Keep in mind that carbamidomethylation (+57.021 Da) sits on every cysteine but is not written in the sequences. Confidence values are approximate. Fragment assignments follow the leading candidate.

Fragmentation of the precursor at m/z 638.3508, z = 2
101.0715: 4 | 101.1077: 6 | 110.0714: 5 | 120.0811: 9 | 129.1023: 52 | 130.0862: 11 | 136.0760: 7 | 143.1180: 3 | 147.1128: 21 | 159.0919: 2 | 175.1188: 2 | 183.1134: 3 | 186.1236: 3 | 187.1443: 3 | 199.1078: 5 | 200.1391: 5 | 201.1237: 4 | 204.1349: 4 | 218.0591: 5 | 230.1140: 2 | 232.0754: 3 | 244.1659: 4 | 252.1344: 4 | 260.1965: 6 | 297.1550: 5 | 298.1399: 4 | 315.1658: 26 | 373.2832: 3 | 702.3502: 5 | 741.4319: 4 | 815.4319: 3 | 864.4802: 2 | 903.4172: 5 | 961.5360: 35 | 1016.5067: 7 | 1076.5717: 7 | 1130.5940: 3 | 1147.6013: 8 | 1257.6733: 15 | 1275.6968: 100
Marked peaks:
147.11  y1 +K
260.20  y2 +L
373.28  y3 +L
864.48  y7
961.54  y8 +P
1076.57  y9 +D
1147.60  y10 +A
200.14  b2 +KA
315.17  b3 +D
903.42  b8
1016.51  b9 +L
129.10  y1-H2O
130.09  y1-NH3
183.11  b2-NH3
297.16  b3-H2O
298.14  b3-NH3
101.11  a1
1275.70  precursor
702.35  internal PSQFEL
101.07  immonium Q
120.08  immonium F
Call: KADPSQFELLK
Probability: 0.99
Next best: none found
Mods: none | Formula: C58H94N14O18 | Calculated monoisotopic mass: 1274.6871 Da | Precursor error: -0.0 ppm | Intensity explained: 80% | Cleavages seen: 7 of 10 | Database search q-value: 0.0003 | From protein: non-specific serine/threonine protein kinase (NEMVEDRAFT_v1g135493, A7SWM6) | Taxon: Nematostella vectensis | Order not shown by the fragments: S5-E8

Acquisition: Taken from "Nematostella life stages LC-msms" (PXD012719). The sample originates from Nematostella vectensis. Digestion enzyme: trypsin. The experiment used Q Exactive as its mass spectrometer. Peaks come from MaxQuant's processed lists, in which most multiply charged fragments are given as 1+.